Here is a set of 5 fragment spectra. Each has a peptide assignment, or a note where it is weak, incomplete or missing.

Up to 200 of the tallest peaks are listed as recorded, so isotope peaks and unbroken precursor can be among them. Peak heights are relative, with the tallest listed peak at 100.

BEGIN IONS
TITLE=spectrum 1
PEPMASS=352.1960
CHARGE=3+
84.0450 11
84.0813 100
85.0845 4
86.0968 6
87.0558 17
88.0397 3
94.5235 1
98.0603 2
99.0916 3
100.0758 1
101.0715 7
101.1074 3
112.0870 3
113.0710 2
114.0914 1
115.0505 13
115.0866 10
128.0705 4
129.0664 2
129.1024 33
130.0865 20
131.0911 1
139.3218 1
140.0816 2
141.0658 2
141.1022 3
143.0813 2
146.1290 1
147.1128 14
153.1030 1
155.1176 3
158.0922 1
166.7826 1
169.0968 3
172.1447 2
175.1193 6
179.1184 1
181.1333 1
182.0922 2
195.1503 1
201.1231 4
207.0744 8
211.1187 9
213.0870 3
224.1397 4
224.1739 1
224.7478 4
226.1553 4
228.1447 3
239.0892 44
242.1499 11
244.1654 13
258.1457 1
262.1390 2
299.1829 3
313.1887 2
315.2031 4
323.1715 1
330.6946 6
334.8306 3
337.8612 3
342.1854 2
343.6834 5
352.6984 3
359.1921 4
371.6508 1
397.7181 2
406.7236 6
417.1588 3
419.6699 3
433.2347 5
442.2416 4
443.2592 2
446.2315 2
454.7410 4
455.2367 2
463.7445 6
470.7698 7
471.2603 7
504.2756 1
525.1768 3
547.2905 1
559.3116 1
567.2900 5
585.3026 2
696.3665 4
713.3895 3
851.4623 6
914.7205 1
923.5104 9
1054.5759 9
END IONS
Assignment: (+43.01)-AARPTRPDK [probable, 85%]
Ion assignments: Imm-K-NH3 = 84.0813, y1-H2O = 129.1024, y1-NH3 = 130.0865, a1 = 87.0558, y1 = 147.1128, b1 = 115.0505, y8-NH3 = 923.5104, b4-H2O++ = 211.1187, precursor = 1054.5759, y8++ = 470.7698, int PTRPD = 567.2900, Imm-K-NH3 13C = 85.0845, y3 = 359.1921, b8++ = 454.7410, y6-NH3 = 696.3665, y6 = 713.3895, Imm-R-NH3 = 112.0870, Imm-K = 101.1074, Imm-D = 88.0397, b8-NH3++ = 446.2315, y2 = 262.1390, b3 = 342.1854, y4++ = 258.1457, y1-NH3 13C = 131.0911, a2 = 158.0922

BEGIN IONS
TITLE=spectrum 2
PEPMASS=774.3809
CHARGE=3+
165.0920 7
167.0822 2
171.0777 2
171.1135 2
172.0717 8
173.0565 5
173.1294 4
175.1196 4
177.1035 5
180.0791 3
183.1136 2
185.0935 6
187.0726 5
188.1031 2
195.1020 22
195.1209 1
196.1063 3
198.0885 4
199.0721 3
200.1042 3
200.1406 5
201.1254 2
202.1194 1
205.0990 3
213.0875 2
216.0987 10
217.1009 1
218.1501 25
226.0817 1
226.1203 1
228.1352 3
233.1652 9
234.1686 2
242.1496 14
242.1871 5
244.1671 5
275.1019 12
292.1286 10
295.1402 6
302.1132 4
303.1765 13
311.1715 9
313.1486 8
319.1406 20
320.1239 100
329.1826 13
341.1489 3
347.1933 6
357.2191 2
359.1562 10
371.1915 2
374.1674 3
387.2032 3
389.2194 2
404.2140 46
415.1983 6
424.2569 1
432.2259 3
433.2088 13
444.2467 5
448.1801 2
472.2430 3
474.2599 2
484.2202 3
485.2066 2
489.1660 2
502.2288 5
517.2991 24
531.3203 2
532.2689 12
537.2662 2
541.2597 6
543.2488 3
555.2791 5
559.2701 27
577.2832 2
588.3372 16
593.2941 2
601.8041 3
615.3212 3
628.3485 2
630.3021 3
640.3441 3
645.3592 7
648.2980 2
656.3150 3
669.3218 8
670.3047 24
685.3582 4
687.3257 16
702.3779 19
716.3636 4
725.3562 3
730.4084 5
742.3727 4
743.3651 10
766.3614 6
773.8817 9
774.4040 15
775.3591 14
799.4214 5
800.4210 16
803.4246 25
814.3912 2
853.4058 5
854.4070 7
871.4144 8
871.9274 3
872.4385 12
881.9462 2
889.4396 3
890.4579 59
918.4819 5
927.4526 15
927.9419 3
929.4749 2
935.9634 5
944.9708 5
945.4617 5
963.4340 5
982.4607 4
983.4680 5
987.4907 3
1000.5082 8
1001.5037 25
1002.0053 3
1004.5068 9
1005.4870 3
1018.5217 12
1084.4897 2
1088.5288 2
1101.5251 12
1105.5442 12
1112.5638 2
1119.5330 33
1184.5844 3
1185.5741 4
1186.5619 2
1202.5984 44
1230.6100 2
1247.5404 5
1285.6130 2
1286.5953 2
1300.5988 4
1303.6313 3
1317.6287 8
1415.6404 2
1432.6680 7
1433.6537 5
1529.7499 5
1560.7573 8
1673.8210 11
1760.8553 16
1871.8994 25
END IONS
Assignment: no reliable match

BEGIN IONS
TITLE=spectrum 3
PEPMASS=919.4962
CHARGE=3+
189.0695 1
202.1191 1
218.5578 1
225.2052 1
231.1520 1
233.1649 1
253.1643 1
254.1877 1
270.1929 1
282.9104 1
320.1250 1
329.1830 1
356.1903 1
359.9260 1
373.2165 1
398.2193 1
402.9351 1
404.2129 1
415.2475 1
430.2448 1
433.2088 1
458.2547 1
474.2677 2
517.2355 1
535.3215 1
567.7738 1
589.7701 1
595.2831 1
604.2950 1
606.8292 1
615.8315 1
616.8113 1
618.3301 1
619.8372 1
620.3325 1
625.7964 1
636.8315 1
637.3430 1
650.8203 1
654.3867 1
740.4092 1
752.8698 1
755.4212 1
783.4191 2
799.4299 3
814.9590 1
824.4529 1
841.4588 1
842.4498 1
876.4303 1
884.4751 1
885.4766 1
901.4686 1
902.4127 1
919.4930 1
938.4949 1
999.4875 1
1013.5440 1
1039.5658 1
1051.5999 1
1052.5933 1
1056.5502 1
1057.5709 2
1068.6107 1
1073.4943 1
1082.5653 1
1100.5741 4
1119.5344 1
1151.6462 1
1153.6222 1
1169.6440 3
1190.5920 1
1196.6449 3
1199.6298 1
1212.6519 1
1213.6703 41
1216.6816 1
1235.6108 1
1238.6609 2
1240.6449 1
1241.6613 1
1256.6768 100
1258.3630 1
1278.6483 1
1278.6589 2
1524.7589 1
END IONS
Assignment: no reliable match

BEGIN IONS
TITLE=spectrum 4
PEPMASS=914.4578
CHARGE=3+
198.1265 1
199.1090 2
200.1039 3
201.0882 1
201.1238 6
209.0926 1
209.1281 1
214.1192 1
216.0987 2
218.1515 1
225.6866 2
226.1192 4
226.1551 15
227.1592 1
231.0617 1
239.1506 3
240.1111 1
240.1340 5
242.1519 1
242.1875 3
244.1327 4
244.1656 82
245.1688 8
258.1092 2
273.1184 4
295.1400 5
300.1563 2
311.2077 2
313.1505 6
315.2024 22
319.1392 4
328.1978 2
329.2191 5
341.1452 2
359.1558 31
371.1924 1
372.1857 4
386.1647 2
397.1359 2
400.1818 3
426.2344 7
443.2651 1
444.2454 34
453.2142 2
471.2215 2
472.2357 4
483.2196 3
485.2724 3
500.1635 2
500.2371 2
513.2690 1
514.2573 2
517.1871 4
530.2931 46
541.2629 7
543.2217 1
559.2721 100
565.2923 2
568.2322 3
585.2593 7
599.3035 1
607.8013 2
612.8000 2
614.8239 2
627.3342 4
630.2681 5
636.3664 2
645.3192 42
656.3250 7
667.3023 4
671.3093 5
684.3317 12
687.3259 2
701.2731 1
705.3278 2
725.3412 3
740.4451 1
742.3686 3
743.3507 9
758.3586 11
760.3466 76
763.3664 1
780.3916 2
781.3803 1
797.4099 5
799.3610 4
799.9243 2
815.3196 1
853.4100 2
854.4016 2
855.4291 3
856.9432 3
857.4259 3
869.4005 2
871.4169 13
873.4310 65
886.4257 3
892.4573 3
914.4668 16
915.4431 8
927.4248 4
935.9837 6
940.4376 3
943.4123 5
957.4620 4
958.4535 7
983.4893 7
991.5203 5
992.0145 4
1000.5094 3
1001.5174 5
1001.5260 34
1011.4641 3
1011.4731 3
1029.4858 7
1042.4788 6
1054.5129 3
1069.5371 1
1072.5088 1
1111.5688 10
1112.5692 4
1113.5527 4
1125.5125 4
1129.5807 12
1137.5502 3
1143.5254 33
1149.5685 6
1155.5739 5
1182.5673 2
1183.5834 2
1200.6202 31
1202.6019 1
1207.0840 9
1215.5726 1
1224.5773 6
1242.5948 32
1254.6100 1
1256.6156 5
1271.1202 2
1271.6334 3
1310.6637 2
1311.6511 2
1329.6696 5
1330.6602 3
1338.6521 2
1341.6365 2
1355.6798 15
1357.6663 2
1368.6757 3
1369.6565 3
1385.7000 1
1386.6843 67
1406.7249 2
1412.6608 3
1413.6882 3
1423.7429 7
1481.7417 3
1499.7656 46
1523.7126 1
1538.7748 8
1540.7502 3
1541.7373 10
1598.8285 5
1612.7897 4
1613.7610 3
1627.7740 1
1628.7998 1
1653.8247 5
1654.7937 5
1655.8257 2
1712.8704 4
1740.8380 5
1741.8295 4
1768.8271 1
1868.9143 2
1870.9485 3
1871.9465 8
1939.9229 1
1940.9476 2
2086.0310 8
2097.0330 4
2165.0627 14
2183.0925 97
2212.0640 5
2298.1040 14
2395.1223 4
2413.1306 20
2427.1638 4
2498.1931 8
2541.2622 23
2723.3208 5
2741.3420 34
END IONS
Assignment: not identified

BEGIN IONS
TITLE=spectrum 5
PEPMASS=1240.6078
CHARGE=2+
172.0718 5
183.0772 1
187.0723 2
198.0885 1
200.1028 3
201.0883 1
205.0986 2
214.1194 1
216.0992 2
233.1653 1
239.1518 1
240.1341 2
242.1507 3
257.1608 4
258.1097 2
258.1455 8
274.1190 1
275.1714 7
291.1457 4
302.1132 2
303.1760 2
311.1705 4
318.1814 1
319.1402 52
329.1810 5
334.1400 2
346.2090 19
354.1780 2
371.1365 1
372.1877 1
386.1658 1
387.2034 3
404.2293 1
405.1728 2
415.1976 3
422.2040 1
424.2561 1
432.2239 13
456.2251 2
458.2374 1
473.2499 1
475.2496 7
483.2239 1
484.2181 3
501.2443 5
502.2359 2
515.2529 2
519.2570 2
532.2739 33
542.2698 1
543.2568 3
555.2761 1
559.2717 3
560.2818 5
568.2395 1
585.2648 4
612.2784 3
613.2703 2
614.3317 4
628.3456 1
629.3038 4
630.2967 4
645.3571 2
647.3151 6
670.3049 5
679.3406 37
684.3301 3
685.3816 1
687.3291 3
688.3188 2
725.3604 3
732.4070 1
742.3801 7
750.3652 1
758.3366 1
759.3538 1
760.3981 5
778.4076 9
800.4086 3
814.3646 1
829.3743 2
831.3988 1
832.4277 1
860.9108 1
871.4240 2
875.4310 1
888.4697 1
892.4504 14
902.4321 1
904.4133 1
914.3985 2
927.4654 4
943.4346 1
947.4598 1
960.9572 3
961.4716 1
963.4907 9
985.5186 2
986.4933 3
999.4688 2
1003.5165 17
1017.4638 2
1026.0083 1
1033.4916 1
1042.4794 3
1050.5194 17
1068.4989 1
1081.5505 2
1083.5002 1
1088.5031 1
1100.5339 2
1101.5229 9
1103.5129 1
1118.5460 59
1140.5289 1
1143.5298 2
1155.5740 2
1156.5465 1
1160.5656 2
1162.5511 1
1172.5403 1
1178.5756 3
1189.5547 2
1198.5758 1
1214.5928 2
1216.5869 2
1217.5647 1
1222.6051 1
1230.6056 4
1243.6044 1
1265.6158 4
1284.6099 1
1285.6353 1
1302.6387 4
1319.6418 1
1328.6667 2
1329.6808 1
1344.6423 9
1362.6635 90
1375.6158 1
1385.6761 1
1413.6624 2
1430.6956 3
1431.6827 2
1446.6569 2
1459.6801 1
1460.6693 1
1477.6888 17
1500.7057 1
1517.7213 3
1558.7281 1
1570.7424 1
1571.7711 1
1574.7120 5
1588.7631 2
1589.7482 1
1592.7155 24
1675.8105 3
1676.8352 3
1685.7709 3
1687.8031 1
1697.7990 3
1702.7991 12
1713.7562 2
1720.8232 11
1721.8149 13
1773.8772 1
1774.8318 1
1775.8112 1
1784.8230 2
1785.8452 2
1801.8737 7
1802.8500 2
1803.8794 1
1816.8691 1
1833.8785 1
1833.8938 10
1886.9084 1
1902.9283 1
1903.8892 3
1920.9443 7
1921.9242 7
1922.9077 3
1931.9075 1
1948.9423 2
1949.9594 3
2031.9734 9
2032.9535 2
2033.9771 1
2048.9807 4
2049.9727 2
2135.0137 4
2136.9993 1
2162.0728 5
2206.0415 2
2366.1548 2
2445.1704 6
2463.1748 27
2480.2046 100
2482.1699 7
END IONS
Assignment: NGFIQSLKDDPSQSANVFGEAQK [favoured, 75%]
Ion assignments: precursor = 2480.2046, y13 = 1362.6635, b10 = 1118.5460, b3 = 319.1402, y6 = 679.3406, y5 = 532.2739, y15 = 1592.7155, y3 = 346.2090, y14 = 1477.6888, b9 = 1003.5165, y10 = 1050.5194, y8 = 892.4504, y16 13C = 1721.8149, b4 = 432.2239, b16 = 1702.7991, y16 = 1720.8232, y17 = 1833.8938, y19-NH3 = 2031.9734, y7 = 778.4076, y13-H2O = 1344.6423, y9 = 963.4907, b10-NH3 = 1101.5229, y2-NH3 = 258.1455, y18 = 1920.9443, b7-H2O = 742.3801, b17 = 1801.8737, y4 = 475.2496, y2 = 275.1714, b6 = 647.3151, y15-H2O = 1574.7120, y20 = 2162.0728, b2 = 172.0718, y3-NH3 = 329.1810, b7 = 760.3981, b5 = 560.2818, y19 = 2048.9807, b12 = 1302.6387, y2-H2O = 257.1608, b20 = 2135.0137, int PSQSAN = 585.2648, a3 = 291.1457, b6-H2O = 629.3038, y12 = 1265.6158, b9-NH3 = 986.4933, int IQ = 242.1507, int AQ = 200.1028, b13 = 1430.6956, y11 = 1178.5756, b18 13C = 1949.9594, y18-NH3 = 1903.8892, y18++ = 960.9572, b14 = 1517.7213, b4-NH3 = 415.1976, b5-NH3 = 543.2568, b16-NH3 = 1685.7709, y11-H2O = 1160.5656, b9-H2O = 985.5186, b21 = 2206.0415, y22 = 2366.1548, b3-NH3 = 302.1132, b18 = 1948.9423, b15 = 1588.7631, y20++ = 1081.5505, b13-NH3 = 1413.6624, int QS = 216.0992, b10-H2O = 1100.5339, int FGE = 334.1400, int GE = 187.0723, int GEA = 258.1097, y19 13C = 2049.9727, int GF = 205.0986, b5-H2O = 542.2698, int GEAQ = 386.1658, b11-NH3 = 1198.5758, int EA-H2O = 183.0772, y14-NH3 = 1460.6693, int SANV = 372.1877, b18-NH3 = 1931.9075, y8-NH3 = 875.4310, int GFI = 318.1814, int EA = 201.0883, a7 = 732.4070, b14-H2O++ = 750.3652, y18-H2O = 1902.9283, a4 = 404.2293, int QS-H2O = 198.0885, b21++ = 1103.5129, y10-NH3 = 1033.4916, int NV = 214.1194, b15-H2O = 1570.7424, b14-NH3 = 1500.7057, y16++ = 860.9108, y14-H2O = 1459.6801, b12-H2O = 1284.6099, y17-NH3 = 1816.8691, a17 = 1773.8772

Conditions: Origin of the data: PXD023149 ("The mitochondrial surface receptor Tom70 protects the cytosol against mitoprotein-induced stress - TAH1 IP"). The material is from Saccharomyces cerevisiae. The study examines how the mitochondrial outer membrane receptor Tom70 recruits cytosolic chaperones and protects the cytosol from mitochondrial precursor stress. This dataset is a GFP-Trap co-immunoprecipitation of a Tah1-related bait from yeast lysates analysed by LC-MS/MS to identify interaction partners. Digestion enzyme: trypsin. Instrument used: Q Exactive HF. Fragments with a clear isotope pattern were recalculated as singly charged ions.